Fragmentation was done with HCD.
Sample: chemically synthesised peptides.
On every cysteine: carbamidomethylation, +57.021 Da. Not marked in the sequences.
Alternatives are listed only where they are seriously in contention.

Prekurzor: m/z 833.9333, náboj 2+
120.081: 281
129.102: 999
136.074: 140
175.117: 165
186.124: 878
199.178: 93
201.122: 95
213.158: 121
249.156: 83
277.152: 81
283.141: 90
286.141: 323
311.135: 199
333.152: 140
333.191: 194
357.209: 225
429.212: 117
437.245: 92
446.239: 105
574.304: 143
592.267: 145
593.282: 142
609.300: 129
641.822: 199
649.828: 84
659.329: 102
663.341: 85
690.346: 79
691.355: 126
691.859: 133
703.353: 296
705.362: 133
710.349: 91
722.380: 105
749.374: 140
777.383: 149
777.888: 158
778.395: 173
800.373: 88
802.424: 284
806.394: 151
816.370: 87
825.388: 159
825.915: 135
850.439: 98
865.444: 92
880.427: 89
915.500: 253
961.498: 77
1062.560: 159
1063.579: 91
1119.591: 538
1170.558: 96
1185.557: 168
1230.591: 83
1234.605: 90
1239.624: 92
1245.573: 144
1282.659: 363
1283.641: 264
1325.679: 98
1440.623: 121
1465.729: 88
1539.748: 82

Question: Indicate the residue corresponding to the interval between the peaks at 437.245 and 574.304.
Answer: Subtraction gives 137.059, which matches the residue mass of histidine (H) (137.059).

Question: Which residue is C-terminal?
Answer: R (arginine).

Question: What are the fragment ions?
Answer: y1 at 175.117; y3 at 437.245; y4 at 574.304; y5 at 703.353; y6 at 802.424; y7 at 915.500; y8 at 1062.560; y9 at 1119.591; y10 at 1282.659; y10++ at 641.822; y11++ at 691.355; y13++ at 777.383; b3 at 286.141; b8 at 865.444; b11 at 1230.591; imm F at 120.081; imm Y at 136.074; y11++ M+1 at 691.859; y13++ M+1 at 777.888; y13++ M+2 at 778.395

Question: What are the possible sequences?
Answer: IGDVYGFLVEHYVR
Reliability: 0.99

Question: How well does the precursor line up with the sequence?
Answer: The expected m/z is 833.9330, making the error +0.3 ppm.

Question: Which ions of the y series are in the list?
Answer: y1, y3, y4, y5, y6, y7, y8, y9, y10, y11 and y13.

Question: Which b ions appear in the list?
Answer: b3, b8 and b11.